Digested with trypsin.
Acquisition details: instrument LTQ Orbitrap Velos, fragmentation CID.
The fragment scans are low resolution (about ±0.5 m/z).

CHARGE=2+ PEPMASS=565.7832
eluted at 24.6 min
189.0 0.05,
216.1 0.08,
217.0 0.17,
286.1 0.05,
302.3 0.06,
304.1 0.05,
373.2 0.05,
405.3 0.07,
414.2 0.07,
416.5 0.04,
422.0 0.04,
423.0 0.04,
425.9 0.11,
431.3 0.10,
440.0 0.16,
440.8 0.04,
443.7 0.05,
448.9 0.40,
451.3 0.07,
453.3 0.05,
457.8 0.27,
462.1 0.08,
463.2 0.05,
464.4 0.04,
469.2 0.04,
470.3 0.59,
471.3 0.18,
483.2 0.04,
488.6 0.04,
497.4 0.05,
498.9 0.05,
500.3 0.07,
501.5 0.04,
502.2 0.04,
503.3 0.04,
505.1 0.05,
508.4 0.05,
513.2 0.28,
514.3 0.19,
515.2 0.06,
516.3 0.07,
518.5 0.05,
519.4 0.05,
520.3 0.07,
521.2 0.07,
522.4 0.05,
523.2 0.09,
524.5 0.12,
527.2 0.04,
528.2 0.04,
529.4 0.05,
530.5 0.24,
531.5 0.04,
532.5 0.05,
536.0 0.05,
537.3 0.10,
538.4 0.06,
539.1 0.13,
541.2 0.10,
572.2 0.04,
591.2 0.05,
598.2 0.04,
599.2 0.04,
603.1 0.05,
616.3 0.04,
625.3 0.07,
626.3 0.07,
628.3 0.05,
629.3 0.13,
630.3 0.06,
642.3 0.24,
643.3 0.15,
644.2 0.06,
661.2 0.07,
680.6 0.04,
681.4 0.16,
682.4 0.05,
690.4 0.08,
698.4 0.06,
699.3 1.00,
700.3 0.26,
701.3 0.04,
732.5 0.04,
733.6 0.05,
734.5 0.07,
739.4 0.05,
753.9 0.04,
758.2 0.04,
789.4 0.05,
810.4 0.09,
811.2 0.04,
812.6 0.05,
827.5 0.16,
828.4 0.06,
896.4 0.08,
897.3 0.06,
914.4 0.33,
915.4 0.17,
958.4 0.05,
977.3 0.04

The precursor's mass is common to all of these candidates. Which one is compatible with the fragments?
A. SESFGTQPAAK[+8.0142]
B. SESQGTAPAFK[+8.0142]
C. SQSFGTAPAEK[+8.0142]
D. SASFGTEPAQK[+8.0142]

B, SESQGTAPAFK[+8.0142]. b and y ions matched in the spectrum: 10 for A, 15 for B, 7 for C and 4 for D.

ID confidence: confident
Fragment assignments: 189.0 a2 | 217.0 b2 | 286.1 b3-H2O | 302.3 y2 | 304.1 b3 | 373.2 y3 | 448.9 y9-H2O(2+) | 457.8 y9(2+) | 470.3 y4 | 471.3 y4+i | 513.2 y10-H2O(2+) | 523.2 y5-H2O | 541.2 y5 | 572.2 b6-H2O | 625.3 y6-NH3 | 642.3 y6 | 661.2 b7 | 681.4 y7-H2O | 699.3 y7 | 700.3 y7+i | 810.4 y8-NH3 | 827.5 y8 | 828.4 y8+i | 914.4 y9 | 915.4 y9+i | 958.4 b10-H2O